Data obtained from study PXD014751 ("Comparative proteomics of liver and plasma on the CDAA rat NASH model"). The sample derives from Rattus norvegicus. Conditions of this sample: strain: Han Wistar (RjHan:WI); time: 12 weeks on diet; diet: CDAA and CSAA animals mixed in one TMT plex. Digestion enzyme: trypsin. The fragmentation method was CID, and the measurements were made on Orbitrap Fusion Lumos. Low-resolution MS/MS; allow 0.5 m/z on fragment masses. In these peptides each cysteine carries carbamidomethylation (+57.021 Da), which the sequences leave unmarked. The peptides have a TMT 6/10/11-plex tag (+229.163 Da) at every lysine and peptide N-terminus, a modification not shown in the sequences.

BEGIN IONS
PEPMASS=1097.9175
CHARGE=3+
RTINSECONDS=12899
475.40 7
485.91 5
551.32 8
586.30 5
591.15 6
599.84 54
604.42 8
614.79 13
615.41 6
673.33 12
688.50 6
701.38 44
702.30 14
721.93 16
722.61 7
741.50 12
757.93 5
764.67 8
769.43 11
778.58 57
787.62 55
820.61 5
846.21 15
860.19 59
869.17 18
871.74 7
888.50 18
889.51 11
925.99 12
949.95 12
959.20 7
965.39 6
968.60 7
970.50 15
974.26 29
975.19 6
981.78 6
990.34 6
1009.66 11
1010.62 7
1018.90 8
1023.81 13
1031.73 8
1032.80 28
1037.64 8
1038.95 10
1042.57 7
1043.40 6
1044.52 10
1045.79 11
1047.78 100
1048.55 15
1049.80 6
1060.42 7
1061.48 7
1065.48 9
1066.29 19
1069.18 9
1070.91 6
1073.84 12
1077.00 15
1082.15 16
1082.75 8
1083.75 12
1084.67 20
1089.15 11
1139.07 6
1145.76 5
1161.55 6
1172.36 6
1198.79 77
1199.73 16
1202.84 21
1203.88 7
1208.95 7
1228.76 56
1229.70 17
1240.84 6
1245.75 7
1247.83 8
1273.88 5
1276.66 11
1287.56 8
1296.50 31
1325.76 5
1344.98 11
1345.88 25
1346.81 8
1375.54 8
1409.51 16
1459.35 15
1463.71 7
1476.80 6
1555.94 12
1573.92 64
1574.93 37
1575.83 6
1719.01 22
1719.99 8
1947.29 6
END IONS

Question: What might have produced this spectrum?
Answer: RAEDGIVLDFPLYPTFPQDFHEVK
Chance of being right: 99%

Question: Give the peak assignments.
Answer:
m/z 475.40: y2
m/z 485.91: b7++
m/z 586.30: b3
m/z 599.84: b9++
m/z 604.42: y3
m/z 688.50: y9++
m/z 701.38: b4
m/z 702.30: b4 isotope
m/z 721.93: b11++
m/z 741.50: y4
m/z 778.58: b12++
m/z 787.62: y11++
m/z 860.19: b13++
m/z 869.17: y12++
m/z 888.50: y5
m/z 889.51: y5 isotope
m/z 959.20: b15++
m/z 970.50: b7
m/z 974.26: y14++
m/z 1023.81: b16-H2O++
m/z 1032.80: b16++
m/z 1047.78: y15++
m/z 1083.75: b8
m/z 1198.79: b9
m/z 1199.73: b9 isotope
m/z 1202.84: b19++
m/z 1228.76: y8
m/z 1229.70: y8 isotope
m/z 1296.50: y20++
m/z 1344.98: b21++ or y21-H2O++
m/z 1345.88: b10
m/z 1346.81: b10 isotope
m/z 1409.51: b22++ or y22-H2O++
m/z 1476.80: y10
m/z 1555.94: b12
m/z 1573.92: y11
m/z 1574.93: y11 isotope
m/z 1719.01: b13
m/z 1719.99: b13 isotope

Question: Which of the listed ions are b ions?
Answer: b3, b4, b7, b8, b9, b10, b11, b12, b13, b15, b16 and b19.

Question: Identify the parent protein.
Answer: Phenazine biosynthesis-like domain-containing protein (Pbld, Q68G31), residues 114 to 137 (other genes whose proteins hold it: 1).